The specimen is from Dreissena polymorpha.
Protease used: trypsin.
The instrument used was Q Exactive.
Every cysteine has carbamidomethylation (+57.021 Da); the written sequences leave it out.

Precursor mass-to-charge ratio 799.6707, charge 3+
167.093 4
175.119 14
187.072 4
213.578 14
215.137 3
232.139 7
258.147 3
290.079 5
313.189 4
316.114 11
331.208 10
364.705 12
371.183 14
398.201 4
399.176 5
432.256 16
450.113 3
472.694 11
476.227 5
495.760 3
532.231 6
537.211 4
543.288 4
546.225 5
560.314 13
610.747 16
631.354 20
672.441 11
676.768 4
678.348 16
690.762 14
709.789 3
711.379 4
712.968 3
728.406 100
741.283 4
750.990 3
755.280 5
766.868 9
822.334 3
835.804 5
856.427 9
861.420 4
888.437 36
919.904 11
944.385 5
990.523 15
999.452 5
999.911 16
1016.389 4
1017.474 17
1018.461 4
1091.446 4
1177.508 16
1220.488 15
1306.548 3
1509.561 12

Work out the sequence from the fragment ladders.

The precursor m/z of 799.6707 at charge 3+ translates to a neutral mass of 2395.990 Da.

y ions: C-terminus first, starting mass water plus a proton (19.018):
y1 175.119: +156.101 = R
y2 232.139: +57.020 = G
y3 331.208: +99.069 = V
y4 432.256: +101.048 = T
y5 560.314: +128.058 = Q
y6 631.354: +71.040 = A
y7 728.406: +97.052 = P
y8 888.437: +160.031 = C(+57.02)
y9 1017.474: +129.037 = E
y10 1177.508: +160.034 = C(+57.02)
y11 1306.548: +129.040 = E
Final y -> MH+: 1090.45 = a gap, not read here

The b ions, taken from the N-terminus, build up from a proton (1.007):
b? 399.176: +398.169 = a gap, not read here
b? 944.385: +545.209 = a gap, not read here
b? 1091.446: +147.061 = F
b? 1220.488: +129.042 = E
b? 1509.561: +289.073 = a gap that may be C(+57.02) + E (this step gives no order)

These singly charged ions give only part of the sequence: [398.169 Da][545.209 Da]FECECPAQTVGR.

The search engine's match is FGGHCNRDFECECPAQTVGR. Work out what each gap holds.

- FGGH: calculated 398.170, observed 398.169
- C[Carbamidomethyl]NRD: calculated 545.202, observed 545.209
Total: 2395.984 Da calculated, 2395.990 Da from the precursor.

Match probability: 99%
Peak identities: 175.119 [y1] | 232.139 [y2] | 258.147 [int(TVG)] | 290.079 [int(EC)] | 331.208 [y3] | 364.705 [y7²⁺] | 371.183 [a4] | 398.201 [int(PAQT)] | 399.176 [b4] | 432.256 [y4] | 450.113 [int(CEC)] | 472.694 [b8²⁺] | 543.288 [y5-NH3] | 546.225 [b9²⁺] | 560.314 [y5] | 610.747 [b10²⁺] | 631.354 [y6] | 690.762 [b11²⁺] | 711.379 [y7-NH3] | 728.406 [y7] | 755.280 [b12²⁺] | 888.437 [y8] | 919.904 [y15²⁺] | 944.385 [b8] | 999.911 [y16²⁺] | 1017.474 [y9] | 1091.446 [b9] | 1177.508 [y10] | 1220.488 [b10] | 1306.548 [y11] | 1509.561 [b12]